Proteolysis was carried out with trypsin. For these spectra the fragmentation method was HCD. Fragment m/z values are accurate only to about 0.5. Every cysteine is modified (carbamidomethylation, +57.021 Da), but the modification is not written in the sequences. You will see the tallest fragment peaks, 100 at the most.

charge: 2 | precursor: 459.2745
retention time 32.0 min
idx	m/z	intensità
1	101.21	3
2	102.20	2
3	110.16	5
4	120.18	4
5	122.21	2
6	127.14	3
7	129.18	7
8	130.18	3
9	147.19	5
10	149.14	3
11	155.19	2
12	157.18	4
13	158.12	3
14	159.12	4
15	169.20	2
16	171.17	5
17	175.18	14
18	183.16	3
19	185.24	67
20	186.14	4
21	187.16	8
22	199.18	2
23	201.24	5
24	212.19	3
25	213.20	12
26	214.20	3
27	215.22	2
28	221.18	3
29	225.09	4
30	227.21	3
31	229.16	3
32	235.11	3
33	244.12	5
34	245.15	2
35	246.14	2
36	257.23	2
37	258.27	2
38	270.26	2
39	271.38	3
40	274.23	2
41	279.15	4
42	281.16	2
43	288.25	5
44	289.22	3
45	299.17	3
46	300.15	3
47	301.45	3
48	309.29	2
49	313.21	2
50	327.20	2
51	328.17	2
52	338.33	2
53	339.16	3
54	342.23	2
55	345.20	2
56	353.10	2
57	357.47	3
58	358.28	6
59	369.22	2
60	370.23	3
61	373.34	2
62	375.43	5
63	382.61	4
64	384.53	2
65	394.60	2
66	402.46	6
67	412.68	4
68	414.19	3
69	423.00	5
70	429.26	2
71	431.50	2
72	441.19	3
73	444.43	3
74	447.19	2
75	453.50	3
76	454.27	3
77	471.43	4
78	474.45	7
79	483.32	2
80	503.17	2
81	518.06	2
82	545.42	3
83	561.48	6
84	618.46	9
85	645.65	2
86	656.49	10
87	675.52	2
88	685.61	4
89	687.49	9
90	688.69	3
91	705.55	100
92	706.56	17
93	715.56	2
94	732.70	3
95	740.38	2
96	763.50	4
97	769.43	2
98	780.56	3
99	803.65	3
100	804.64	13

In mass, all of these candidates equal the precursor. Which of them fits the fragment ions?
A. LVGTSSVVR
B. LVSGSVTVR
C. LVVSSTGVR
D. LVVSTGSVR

Best fit: B

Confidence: 99%
Assigned peaks:
ion	m/z
y1	175.18
y2	274.23
y3	375.43
y4	474.45
y5	561.48
y6	618.46
y7	705.55
y8	804.64
b2	213.20
b5	444.43
y7-H2O	687.49
a2	185.24
y7-H2O 13C	688.69
y7 13C	706.56